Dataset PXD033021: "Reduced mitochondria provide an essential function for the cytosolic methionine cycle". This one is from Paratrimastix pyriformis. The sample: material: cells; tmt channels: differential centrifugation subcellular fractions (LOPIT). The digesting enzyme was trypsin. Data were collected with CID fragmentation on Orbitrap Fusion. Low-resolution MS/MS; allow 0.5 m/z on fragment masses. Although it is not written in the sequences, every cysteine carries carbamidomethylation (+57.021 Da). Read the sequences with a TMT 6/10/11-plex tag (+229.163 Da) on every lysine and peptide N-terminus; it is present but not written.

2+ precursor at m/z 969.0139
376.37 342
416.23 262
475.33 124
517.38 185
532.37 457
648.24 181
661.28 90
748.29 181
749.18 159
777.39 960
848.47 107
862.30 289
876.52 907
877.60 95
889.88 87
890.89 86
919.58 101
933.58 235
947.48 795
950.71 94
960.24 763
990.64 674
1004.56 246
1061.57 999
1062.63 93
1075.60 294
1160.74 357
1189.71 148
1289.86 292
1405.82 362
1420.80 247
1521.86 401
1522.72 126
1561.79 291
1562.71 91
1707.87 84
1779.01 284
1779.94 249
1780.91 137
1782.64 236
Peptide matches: {"WTMEVAGANSEGVK": "99%"}
Calculated mass: 1936.0130 Da | Precursor error: +0.1 ppm | Bonds covered: 13 of 13 | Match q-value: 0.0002 | Protein's organism: Paratrimastix pyriformis | Order taken from the database: none
Assigned peaks: 376.37 = y1 | 475.33 = y2 | 532.37 = y3 | 661.28 = y4 | 933.58 = y7 | 990.64 = y8 | 1061.57 = y9 | 1160.74 = y10 | 1289.86 = y11 | 1420.80 = y12 | 1521.86 = y13 | 416.23 = b1 | 517.38 = b2 | 777.39 = b4 | 876.52 = b5 | 947.48 = b6 | 1004.56 = b7 | 1075.60 = b8 | 1189.71 = b9 | 1405.82 = b11 | 1561.79 = b13 | 848.47 = a5 | 919.58 = a6 | 960.24 = parent-H2O^2 | 877.60 = b5 M+1 | 1062.63 = y9 M+1 | 1522.72 = y13 M+1 | 1562.71 = b13 M+1